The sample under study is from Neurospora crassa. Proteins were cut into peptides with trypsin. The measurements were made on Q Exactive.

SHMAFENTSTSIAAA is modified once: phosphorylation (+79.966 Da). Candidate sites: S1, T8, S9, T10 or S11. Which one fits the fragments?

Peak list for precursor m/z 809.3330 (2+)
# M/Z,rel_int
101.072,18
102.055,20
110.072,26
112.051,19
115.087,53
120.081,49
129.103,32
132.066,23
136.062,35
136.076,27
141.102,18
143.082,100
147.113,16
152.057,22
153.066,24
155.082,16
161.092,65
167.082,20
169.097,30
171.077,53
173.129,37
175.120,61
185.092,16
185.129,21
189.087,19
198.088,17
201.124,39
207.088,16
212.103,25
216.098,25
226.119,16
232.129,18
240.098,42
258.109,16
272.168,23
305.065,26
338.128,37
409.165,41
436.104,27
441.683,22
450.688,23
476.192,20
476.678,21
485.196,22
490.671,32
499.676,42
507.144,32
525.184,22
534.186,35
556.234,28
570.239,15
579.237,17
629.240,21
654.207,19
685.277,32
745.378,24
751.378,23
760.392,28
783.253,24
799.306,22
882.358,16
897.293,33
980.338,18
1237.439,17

S1, not T8, is consistent with b3+ at 436.104, b4+ at 507.144 and b7+ at 897.293. A fit to b8++ at 499.676, b4+ at 507.144 and b7+ at 897.293 is obtained with S1 and not with S9. S1, not T10, is consistent with b8++ at 499.676, b4+ at 507.144 and b7+ at 897.293. The site of modification is S1; the peptide is S(ph)HMAFENTSTSIAAA.

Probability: 0.99
Identified fragments: {"102.055": "Imm-E", "110.072": "Imm-H", "120.081": "Imm-F", "143.082": "y2-H2O+", "161.092": "y2+", "207.088": "b2-H3PO4+", "232.129": "y3+", "305.065": "b2+", "338.128": "b3-H3PO4+", "409.165": "b4-H3PO4+", "436.104": "b3+", "450.688": "b8-H3PO4++", "490.671": "b8-H2O++", "499.676": "b8++", "507.144": "b4+", "534.186": "b9-H2O++", "556.234": "b5-H3PO4+", "654.207": "b5+", "685.277": "b6-H3PO4+", "783.253": "b6+", "897.293": "b7+", "980.338": "b8-H2O+"}